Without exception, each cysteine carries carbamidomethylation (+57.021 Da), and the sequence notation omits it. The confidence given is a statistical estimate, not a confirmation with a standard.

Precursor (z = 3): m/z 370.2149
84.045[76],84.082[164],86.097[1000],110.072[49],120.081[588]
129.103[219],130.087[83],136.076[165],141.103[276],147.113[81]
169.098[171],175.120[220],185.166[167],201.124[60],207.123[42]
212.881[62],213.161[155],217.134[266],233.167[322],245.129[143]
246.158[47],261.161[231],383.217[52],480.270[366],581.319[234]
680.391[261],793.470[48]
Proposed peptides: {"APFLVTPHAR": 0.99}
PTMs: none
Elemental formula: C52H81N15O12
Matched intensity: 84%
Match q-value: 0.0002
Observed mass: 1107.623 Da
Order not shown by the fragments: A1-P2
Ions assigned:
imm. L/I: 86.097
imm. H: 110.072
imm. F: 120.081
a2: 141.103
b2: 169.098
y1: 175.120
internal LV-CO: 185.166
internal VT: 201.124
internal LV: 213.161
internal PF-CO: 217.134
internal FL-CO: 233.167
internal PF: 245.129
y2: 246.158
internal FL: 261.161
y3: 383.217
y4: 480.270
y5: 581.319
y6: 680.391
y7: 793.470

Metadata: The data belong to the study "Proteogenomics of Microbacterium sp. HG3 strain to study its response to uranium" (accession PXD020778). organism=Microbacterium sp. Sample details: strain: HG3. The enzyme used for digestion was trypsin. Acquisition instrument: Q Exactive HF.